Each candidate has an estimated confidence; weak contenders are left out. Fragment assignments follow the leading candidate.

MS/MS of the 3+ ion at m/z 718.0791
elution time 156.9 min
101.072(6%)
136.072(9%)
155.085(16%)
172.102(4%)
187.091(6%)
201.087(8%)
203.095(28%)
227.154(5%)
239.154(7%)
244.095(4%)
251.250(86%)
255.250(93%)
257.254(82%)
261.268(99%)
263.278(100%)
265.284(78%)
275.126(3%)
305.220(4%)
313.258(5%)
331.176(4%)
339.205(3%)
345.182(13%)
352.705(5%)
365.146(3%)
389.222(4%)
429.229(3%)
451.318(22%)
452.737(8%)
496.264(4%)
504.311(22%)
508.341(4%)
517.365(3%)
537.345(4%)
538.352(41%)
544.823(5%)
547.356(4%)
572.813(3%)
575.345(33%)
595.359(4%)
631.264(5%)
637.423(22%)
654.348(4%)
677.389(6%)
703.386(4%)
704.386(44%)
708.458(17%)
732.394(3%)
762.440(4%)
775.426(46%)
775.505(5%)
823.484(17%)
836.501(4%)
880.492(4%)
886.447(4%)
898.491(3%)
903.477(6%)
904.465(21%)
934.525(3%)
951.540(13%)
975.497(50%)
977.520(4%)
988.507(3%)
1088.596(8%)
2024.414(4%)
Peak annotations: 451.318 y1, 538.352 y2, 637.423 y3, 708.458 y4, 823.484 y5, 951.540 y6, 504.311 b3, 575.345 b4, 704.386 b5, 775.426 b6, 904.465 b7, 975.497 b8, 1088.596 b9, 934.525 y6-NH3, 886.447 b7-H2O, 101.072 Imm-Q
Sequence: (+304.21)-GAAAEAEAILQDAVSK(+304.21), probability 99%
Calculated monoisotopic mass: 2151.2032 Da; Backbone bonds with an ion: 13 of 15; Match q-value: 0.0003; Order not shown by the fragments: G1-A3

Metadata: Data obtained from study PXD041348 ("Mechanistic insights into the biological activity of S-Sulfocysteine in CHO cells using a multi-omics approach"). Taxon: Cricetulus griseus. Experimental condition: run type: fraction series; strain: CHO-K1 GS; material: cells; extract: tryptic peptides, high pH reversed-phase fraction; fraction: fraction 2. Proteins were digested with trypsin. Data acquired on timsTOF Pro.